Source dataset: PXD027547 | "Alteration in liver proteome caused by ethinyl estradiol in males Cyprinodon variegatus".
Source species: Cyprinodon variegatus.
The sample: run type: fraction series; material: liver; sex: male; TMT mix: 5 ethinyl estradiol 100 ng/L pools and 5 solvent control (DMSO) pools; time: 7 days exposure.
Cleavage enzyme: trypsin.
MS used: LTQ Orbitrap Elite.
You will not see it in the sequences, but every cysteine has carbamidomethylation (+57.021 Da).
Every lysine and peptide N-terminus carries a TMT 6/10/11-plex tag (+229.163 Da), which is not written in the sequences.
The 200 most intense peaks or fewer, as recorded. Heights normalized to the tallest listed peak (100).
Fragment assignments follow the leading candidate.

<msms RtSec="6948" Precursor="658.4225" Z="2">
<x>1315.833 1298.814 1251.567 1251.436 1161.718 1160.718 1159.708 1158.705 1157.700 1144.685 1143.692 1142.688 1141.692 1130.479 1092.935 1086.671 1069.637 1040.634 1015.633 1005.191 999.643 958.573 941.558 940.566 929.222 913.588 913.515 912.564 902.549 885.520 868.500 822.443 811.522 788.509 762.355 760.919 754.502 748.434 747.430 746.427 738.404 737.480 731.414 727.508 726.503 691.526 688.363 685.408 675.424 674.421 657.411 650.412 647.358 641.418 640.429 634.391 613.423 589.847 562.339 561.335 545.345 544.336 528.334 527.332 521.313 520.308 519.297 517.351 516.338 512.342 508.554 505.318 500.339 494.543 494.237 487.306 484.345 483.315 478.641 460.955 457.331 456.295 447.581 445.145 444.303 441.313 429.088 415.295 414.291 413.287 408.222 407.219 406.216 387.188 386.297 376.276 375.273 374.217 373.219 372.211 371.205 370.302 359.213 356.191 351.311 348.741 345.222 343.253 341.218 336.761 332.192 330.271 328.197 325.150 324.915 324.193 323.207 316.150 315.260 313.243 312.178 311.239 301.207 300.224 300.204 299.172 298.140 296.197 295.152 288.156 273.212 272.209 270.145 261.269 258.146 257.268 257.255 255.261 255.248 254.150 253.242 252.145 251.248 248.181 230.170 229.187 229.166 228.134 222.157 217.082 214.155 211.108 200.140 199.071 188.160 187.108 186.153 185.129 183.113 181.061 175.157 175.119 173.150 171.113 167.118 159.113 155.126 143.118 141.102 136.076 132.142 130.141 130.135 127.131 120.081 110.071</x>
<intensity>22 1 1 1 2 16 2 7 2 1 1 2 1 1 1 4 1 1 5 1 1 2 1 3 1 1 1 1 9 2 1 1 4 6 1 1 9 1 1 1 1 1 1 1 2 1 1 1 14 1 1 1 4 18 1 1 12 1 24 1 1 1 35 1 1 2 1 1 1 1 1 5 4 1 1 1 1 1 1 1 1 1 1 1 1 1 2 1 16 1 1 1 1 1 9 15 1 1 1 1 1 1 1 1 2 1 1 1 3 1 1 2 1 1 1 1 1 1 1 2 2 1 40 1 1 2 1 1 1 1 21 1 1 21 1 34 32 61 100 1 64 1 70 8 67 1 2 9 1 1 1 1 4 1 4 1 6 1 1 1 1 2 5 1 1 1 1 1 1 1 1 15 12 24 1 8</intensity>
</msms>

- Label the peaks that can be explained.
  376.276	y(1) +K
505.318	y(2) +E
562.339	y(3) +G
675.424	y(4) +L
788.509	y(5) +L
902.549	y(6) +N
1015.633	y(7) +I
301.207	b(1) +A
414.291	b(2) +I
528.334	b(3) +N
641.418	b(4) +L
754.502	b(5) +L
811.522	b(6) +G
940.566	b(7) +E
487.306	y(2)-H2O
657.411	y(4)-H2O
885.520	y(6)-NH3
737.480	b(5)-NH3
273.212	a(1)
386.297	a(2)
500.339	a(3)
613.423	a(4)
726.503	a(5)
1315.833	precursor
341.218	int(INL)
230.170	cleaved tag
127.131	tag reporter
130.135	tag reporter
130.141	tag reporter
415.295	b(2) isotope
727.508	a(5) isotope

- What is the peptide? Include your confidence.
  AINLLGEK (prob. 99%)